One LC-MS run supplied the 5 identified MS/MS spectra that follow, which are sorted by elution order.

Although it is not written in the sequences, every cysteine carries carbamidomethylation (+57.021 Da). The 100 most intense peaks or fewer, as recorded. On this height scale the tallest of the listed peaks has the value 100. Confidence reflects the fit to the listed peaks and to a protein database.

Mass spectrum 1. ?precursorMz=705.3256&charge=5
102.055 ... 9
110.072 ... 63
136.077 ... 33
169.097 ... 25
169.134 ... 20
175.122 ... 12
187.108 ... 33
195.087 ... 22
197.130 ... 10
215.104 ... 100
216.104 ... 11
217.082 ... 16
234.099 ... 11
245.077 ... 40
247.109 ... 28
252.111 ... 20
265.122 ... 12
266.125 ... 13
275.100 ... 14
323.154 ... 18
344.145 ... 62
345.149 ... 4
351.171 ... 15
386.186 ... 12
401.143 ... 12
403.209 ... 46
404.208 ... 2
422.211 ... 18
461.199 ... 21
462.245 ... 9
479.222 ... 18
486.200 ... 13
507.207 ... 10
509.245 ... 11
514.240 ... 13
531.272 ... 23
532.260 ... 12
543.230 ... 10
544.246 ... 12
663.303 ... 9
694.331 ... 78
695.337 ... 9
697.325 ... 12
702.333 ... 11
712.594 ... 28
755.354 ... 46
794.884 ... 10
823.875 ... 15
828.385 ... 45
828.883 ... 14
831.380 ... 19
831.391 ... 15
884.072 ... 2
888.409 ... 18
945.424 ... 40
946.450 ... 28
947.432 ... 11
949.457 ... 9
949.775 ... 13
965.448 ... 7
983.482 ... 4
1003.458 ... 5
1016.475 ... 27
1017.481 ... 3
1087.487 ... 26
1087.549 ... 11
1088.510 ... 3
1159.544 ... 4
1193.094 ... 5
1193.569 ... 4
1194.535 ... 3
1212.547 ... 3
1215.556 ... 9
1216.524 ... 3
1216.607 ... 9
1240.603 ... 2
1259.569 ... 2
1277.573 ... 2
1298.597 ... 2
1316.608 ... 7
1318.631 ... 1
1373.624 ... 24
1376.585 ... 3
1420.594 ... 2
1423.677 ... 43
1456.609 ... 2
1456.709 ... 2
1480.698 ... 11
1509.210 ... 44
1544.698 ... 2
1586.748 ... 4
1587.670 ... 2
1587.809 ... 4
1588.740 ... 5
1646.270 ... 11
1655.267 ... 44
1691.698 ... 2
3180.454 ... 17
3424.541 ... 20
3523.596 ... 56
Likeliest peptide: VDEYGNPVAGHGVGTGMGTHGGVGTGAAAGGHYQPMR (0.90)
Molecular formula: C148H224N48O49S2
Ion assignments:
102.055,Imm-E
110.072,Imm-H
136.077,Imm-Y
175.122,y1
187.108,a2
215.104,b2
216.104,b2 13C
252.111,internal GHG
266.125,internal AGH
344.145,b3
345.149,b3 13C
386.186,y3-NH3
403.209,y3
462.245,internal PVAGH
507.207,b4
514.240,y4-NH3
531.272,y4
694.331,y5
695.337,y5 13C
831.391,y6
888.409,y7
945.424,b9
1016.475,y9
1017.481,y9 13C
1087.487,y10
1215.556,y12
1277.573,b13-H2O
1298.597,y13-H2O
1316.608,y13
1373.624,y14
1586.748,y17
1646.270,y35-NH3++

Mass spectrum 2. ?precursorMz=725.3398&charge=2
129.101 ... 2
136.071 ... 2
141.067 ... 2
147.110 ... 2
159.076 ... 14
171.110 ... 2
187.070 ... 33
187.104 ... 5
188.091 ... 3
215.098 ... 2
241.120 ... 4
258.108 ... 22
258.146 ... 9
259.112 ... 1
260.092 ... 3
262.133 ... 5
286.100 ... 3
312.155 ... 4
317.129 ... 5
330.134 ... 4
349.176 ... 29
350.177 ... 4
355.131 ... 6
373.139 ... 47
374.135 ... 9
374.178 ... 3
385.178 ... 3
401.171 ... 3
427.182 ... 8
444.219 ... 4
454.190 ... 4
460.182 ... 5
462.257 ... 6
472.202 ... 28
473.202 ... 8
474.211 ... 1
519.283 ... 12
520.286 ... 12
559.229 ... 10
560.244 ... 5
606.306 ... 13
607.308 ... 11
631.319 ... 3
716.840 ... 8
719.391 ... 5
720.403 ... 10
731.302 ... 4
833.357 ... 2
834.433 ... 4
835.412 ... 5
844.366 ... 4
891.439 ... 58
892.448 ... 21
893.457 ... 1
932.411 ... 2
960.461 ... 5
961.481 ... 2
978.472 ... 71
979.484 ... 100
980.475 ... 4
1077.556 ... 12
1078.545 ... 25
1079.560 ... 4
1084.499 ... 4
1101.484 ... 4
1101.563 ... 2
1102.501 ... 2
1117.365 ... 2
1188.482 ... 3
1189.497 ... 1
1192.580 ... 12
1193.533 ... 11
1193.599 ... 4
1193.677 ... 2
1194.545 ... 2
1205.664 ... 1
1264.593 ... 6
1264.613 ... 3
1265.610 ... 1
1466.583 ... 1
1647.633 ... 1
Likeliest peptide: DAADVSGDLSGLSDK (0.99)
Molecular formula: C58H96N16O27
Ion assignments:
129.101,y1-H2O
147.110,y1
159.076,a2
171.110,internal GL
187.070,b2
258.108,b3
258.146,internal LSG
259.112,b3 13C
349.176,y3
350.177,y3 13C
355.131,b4-H2O
373.139,b4
454.190,b5-H2O
462.257,y4
472.202,b5
473.202,b5 13C
519.283,y5
559.229,b6
606.306,y6
719.391,y7
834.433,y8
844.366,b9
891.439,y9
892.448,y9 13C
893.457,y9 13C2
960.461,y10-H2O
978.472,y10
1077.556,y11
1101.484,b12
1192.580,y12

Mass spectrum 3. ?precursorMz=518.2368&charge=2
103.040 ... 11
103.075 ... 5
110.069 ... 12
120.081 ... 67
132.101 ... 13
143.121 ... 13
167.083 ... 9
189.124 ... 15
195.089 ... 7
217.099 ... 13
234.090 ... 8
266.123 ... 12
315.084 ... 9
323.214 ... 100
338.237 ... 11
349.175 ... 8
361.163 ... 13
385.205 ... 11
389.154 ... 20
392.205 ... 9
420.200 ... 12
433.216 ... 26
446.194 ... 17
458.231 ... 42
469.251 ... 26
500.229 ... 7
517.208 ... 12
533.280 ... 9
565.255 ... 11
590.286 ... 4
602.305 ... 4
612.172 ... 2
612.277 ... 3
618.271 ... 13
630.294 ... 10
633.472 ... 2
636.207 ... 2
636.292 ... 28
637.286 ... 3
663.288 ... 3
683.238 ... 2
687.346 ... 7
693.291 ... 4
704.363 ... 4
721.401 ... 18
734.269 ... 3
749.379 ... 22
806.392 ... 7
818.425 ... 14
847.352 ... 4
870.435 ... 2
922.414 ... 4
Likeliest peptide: FS(+79.97)PGHGAIGL (0.90)
Molecular formula: C44H67N12O15P
Ion assignments:
110.069,Imm-H
120.081,Imm-F
132.101,y1
189.124,y2
217.099,b2-H3PO4
266.123,internal HGA
420.200,internal PGHGA
469.251,prec-H3PO4++
565.255,b6-H3PO4
636.292,b7-H3PO4
721.401,y8
734.269,b7
749.379,b8-H3PO4
806.392,b9-H3PO4
847.352,b8

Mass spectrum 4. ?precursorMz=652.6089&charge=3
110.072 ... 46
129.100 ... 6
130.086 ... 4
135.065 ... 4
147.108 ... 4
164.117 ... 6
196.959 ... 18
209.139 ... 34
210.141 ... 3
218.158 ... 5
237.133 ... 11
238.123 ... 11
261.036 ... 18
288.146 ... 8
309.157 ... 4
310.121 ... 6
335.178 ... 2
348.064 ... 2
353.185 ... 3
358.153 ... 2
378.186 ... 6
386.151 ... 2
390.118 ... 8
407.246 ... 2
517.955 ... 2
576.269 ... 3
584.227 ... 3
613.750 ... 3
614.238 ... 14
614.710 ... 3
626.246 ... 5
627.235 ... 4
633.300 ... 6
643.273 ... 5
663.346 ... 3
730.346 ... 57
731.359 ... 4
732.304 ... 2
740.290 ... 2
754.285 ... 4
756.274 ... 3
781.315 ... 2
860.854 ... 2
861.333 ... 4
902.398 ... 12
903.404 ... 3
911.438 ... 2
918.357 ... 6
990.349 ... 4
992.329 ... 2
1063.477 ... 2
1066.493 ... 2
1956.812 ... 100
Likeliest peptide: HVCNDQYHGDPGPTCAK (0.90)
Molecular formula: C80H118N26O28S2
Ion assignments:
110.072,Imm-H
130.086,y1-NH3
209.139,a2
210.141,a2 13C
237.133,b2
378.186,y3
576.269,y5
626.246,b5
633.300,y6
730.346,y7
754.285,b6
781.315,b14-NH3++
861.333,b15-NH3++
902.398,y9
903.404,y9 13C

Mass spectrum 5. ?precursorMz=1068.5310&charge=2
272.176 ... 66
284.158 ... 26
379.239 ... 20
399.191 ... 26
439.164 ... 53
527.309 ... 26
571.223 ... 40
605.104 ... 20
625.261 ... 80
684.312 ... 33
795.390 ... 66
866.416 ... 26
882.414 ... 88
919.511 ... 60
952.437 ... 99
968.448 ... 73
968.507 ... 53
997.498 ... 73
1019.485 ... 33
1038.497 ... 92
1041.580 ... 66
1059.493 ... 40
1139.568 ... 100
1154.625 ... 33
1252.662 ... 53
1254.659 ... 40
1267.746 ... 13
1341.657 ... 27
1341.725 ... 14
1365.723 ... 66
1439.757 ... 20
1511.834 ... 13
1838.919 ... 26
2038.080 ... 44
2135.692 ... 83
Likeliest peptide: LSPVSDGDIITGVSGLSVS(+79.97)PR (0.90); else LSPVSDGDIITGVSGLS(+79.97)VSPR (0.05)
The doubt is over which residue is modified.
Molecular formula: C88H151N24O35P
Ion assignments (best match):
272.176,y2
379.239,b4-H2O
399.191,internal PVSD
439.164,y3
625.261,y5
795.390,y7
866.416,b9-H2O
882.414,y8
919.511,y19-H3PO4++
1038.497,y10
1041.580,y11-H3PO4
1139.568,y11
1252.662,y12
1254.659,b13
1267.746,y13-H3PO4
1341.725,b14
1365.723,y13
1439.757,y15-H3PO4
1511.834,b16
1838.919,y18

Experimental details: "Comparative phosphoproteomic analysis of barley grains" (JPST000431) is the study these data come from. The study asks how abscisic acid signalling through protein phosphorylation changes during after-ripening, when barley seed dormancy is lost. Phosphoproteomes of embryos from barley grains were compared. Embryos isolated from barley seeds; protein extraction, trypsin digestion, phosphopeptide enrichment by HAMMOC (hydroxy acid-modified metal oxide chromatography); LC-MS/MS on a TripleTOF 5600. Sample conditions: organism: Hordeum vulgare; material: seed embryo; extract: phosphopeptide enrichment (HAMMOC). Digestion was done with trypsin. Instrument used: TripleTOF 5600.